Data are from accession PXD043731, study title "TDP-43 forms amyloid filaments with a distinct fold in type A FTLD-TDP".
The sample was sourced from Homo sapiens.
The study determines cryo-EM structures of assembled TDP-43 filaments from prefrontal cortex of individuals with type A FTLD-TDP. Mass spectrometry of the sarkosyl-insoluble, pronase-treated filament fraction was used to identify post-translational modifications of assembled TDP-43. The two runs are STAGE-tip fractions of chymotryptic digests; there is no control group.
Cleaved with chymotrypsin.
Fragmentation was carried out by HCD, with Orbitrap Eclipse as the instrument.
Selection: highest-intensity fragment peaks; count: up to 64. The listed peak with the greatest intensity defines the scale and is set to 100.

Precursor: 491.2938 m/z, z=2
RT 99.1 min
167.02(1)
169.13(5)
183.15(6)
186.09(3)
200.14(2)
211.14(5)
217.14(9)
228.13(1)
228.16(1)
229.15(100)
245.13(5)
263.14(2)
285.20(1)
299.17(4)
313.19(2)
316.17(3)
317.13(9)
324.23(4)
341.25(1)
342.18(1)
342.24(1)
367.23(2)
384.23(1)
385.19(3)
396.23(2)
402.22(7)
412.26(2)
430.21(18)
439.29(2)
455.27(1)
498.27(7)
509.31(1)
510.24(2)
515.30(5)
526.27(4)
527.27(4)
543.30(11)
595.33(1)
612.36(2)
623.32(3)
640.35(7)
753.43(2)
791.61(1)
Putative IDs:
1) IMANIPLPL - 99%
PTMs: none; Calculated monoisotopic mass: 980.5729 Da; Share of listed intensity explained: 82%; Bonds covered: 6 of 8; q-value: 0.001; From protein: Sodium/potassium-transporting ATPase subunit alpha-3 (ATP1A3, P13637); Position in protein: 784-792; Species: Homo sapiens; Measured neutral mass: 980.573 Da
Fragment ions: internal-AN = 186.09, internal-NI-CO = 200.14, y2-H2O = 211.14, a2 = 217.14, internal-NI = 228.13, y2 = 229.15, b2 = 245.13, internal-ANI = 299.17, b3 = 316.17, internal-MAN = 317.13, y3-H2O = 324.23, y3 = 342.24, internal-ANIP = 396.23, a4 = 402.22, b4 = 430.21, y4 = 439.29, a5 = 515.30, b5-NH3 = 526.27, b5 = 543.30, a6 = 612.36, b6-NH3 = 623.32, b6 = 640.35, b7 = 753.43